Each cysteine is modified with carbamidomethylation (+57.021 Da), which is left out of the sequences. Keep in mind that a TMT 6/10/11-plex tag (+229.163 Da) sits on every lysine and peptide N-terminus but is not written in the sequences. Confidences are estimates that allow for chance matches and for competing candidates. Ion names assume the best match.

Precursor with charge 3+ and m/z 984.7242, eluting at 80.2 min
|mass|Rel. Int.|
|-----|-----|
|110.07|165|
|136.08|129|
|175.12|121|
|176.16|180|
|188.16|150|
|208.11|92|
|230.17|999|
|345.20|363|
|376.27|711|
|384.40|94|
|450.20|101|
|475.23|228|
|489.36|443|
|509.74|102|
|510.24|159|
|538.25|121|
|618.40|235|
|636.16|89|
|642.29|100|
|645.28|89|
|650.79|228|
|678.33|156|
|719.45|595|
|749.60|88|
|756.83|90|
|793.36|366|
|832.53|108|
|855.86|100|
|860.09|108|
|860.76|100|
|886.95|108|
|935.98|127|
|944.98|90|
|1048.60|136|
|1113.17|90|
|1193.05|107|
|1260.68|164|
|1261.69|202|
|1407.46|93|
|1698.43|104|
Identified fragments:
intact tag	230.17
y1	376.27
y4	719.45
y2	489.36
b5-H3PO4	793.36
b1	345.20
y3	618.40
b6-H3PO4++	475.23
y9 isotope	1261.69
y9	1260.68
b4-H3PO4	678.33
y7	1048.60
imm Y	136.08
y5	832.53
Peptide matches:
#1 DTYS[Phospho]DRSGS[Phospho]S[Phospho]S[Phospho]PDSEITELK: 30%
#2 DTYS[Phospho]DRS[Phospho]GSS[Phospho]S[Phospho]PDSEITELK: 25%
#3 DTYS[Phospho]DRS[Phospho]GS[Phospho]SS[Phospho]PDSEITELK: 20%
#4 DT[Phospho]YSDRSGS[Phospho]S[Phospho]S[Phospho]PDSEITELK: 5%
Source protein: CTP synthase 1 (CTPS1, P17812)
Position in protein: 565-584
Protein's organism: Homo sapiens

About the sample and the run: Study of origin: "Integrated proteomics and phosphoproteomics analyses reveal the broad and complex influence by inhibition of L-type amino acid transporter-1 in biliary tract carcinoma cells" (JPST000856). The sample derives from Homo sapiens. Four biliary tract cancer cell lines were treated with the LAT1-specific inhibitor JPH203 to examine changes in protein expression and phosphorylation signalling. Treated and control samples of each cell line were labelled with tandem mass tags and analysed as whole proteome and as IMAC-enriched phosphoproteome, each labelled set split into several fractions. The sample: strain: KKU-100; material: biliary tract cancer cells; extract: IMAC phosphopeptide enrichment. Cleaved with trypsin. The data come from Q Exactive.